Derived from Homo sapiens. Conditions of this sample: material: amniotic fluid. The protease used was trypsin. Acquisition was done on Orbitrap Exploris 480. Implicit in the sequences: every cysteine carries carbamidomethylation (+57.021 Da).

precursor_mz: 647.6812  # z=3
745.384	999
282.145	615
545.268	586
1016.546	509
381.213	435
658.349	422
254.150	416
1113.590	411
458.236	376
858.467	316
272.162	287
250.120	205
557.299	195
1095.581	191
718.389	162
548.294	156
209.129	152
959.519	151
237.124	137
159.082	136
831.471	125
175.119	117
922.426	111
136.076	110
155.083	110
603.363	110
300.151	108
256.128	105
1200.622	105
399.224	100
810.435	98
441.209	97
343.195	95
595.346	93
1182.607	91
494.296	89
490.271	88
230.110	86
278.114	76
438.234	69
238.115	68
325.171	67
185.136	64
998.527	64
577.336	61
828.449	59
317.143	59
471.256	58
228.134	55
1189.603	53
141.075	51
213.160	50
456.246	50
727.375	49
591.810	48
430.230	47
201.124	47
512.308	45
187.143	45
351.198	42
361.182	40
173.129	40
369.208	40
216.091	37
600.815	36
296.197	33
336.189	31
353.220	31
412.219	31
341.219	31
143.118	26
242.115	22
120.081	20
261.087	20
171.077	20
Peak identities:
175.119 → y1
361.182 → y3
458.236 → y4
545.268 → y5
658.349 → y6
745.384 → y7
858.467 → y8
959.519 → y9
1016.546 → y10
1113.590 → y11
557.299 → y11++
1200.622 → y12
600.815 → y12++
399.224 → b4
512.308 → b5
828.449 → b8
441.209 → y4-NH3
727.375 → y7-H2O
471.256 → y9-H2O++
998.527 → y10-H2O
1095.581 → y11-H2O
548.294 → y11-H2O++
1182.607 → y12-H2O
591.810 → y12-H2O++
282.145 → b3-H2O
381.213 → b4-H2O
494.296 → b5-H2O
595.346 → b6-H2O
810.435 → b8-H2O
272.162 → a3
155.083 → int PG
173.129 → int LS-CO
201.124 → int LS
213.160 → int IV
242.115 → int SPG
256.128 → int PGT
317.143 → int TQS
343.195 → int LTQ
430.230 → int LTQS
456.246 → int PGTLS
Proposed sequence: GEIVLTQSPGTLSLSPGER (confidence 0.95)
Calculated monoisotopic mass: 1940.0215 Da | Precursor error: +0.2 ppm | Matched intensity: 72% | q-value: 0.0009 | From protein: Immunoglobulin kappa variable 3-20 (IGKV3-20, P01619) | Location: 20-38 | Species: Homo sapiens | Measured neutral mass: 1940.022 Da | Stretches of unproven order: G1-V4, T6-Q7, G17-E18